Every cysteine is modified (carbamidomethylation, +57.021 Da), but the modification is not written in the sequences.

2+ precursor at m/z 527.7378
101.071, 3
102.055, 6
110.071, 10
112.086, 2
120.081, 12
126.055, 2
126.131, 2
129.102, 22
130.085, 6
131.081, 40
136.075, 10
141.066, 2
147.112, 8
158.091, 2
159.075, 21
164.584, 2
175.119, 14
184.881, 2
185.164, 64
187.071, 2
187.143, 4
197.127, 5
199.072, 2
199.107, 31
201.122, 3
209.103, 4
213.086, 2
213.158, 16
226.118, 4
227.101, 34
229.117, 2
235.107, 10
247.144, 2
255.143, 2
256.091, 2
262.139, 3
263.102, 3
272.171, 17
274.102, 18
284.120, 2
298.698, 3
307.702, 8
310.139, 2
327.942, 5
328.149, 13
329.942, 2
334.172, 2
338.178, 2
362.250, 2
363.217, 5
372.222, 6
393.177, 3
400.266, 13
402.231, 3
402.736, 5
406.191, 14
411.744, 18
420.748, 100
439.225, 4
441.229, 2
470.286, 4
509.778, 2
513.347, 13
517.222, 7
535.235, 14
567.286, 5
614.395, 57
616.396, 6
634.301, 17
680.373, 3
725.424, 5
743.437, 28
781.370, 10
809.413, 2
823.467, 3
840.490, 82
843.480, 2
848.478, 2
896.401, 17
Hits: {"SADFVEGSDK": "99%"}
PTMs: none | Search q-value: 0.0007 | Neutral mass: 1053.461 Da
Fragment assignments:
- 131.081: a2
- 129.102: y1-H2O
- 159.075: b2
- 274.102: b3
- 896.401: y8
- 634.301: y6
- 535.235: y5
- 406.191: y4
- 120.081: imm(F)
- 781.370: y7
- 147.112: y1
- 517.222: y5-H2O
- 130.085: y1-NH3
- 102.055: imm(E)
- 262.139: y2
- 256.091: b3-H2O
- 141.066: b2-H2O
Probably mixed in: IVPETLKPR/2 at m/z 526.83, with y1 175.119, b2 213.158, y2 272.171, y3 400.266, y4 513.347, y5 614.395, y6 743.437, y7 840.490

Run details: Proteins were subjected to digestion with trypsin. Acquisition was done on Q Exactive HF-X.